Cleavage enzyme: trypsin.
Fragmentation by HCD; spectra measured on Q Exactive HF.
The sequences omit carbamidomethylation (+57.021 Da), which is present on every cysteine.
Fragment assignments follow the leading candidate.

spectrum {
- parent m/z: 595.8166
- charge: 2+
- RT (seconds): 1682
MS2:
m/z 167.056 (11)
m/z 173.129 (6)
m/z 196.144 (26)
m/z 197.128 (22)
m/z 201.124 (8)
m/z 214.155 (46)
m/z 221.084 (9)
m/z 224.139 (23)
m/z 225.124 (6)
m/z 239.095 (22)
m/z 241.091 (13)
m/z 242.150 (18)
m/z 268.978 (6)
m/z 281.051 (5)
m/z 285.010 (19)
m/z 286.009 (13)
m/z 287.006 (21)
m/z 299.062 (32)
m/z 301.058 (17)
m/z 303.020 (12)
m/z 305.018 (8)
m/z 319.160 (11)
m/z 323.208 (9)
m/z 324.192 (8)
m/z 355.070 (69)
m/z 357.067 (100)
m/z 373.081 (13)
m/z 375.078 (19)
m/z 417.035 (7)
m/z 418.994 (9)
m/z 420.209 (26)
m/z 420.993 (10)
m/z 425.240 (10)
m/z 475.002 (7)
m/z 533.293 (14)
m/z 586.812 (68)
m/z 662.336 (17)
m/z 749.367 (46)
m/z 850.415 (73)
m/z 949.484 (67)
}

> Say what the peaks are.
y3 at 319.160, y4 at 420.209, y5 at 533.293, y6 at 662.336, y7 at 749.367, y8 at 850.415, y9 at 949.484, b2 at 242.150, b2-H2O at 224.139, b2-NH3 at 225.124, b3-H2O at 323.208, b3-NH3 at 324.192, b4-NH3 at 425.240, a2 at 214.155, p-H2O++ at 586.812, internal-VT-CO at 173.129, internal-VT at 201.124

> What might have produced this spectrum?
- QIVTSEITGDK (0.99)